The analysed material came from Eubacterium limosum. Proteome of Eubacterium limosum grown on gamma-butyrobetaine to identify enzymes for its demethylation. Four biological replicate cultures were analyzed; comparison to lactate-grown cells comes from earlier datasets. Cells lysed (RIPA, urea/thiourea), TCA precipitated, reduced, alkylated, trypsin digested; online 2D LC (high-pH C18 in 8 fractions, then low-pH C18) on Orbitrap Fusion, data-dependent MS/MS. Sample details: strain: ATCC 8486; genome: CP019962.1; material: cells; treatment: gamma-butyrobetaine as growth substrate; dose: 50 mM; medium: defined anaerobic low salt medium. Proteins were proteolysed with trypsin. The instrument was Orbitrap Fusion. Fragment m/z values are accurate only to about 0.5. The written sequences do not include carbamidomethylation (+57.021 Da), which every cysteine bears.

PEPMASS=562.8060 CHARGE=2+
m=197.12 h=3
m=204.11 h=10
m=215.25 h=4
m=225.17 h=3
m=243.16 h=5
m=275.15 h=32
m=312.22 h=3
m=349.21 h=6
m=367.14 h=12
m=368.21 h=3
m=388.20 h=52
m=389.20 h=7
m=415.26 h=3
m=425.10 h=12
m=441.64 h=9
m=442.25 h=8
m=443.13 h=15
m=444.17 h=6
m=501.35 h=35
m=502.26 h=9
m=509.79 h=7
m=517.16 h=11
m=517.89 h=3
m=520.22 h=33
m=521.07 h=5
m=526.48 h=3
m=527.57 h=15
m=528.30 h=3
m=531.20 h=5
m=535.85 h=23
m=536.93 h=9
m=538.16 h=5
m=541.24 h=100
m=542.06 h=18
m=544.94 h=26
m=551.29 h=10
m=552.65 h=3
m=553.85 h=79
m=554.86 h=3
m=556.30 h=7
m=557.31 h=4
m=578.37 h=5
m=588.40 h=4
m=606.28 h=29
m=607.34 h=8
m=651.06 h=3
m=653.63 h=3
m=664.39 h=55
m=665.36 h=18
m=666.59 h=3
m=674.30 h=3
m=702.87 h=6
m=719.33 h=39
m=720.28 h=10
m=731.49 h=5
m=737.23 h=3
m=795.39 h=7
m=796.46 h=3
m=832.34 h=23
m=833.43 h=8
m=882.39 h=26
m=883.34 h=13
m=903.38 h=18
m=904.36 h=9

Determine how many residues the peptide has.
Number of residues: 10.

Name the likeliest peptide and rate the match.
ELSMYILAGK
Estimated probability: 0.99

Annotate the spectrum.
204.11 → y2
215.25 → a2
225.17 → b2-H2O
243.16 → b2
275.15 → y3
312.22 → b3-H2O
388.20 → y4
389.20 → y4 isotope
441.64 → y8²⁺
443.13 → b4-H2O
501.35 → y5
502.26 → y5 isotope
553.85 → precursor-H2O²⁺
606.28 → b5-H2O
607.34 → b5-H2O isotope
664.39 → y6
665.36 → y6 isotope
719.33 → b6-H2O
720.28 → b6-H2O isotope
737.23 → b6
795.39 → y7
796.46 → y7 isotope
832.34 → b7-H2O
833.43 → b7-H2O isotope
882.39 → y8
883.34 → y8 isotope
903.38 → b8-H2O
904.36 → b8-H2O isotope

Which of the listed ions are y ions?
y2, y3, y4, y5, y6, y7 and y8.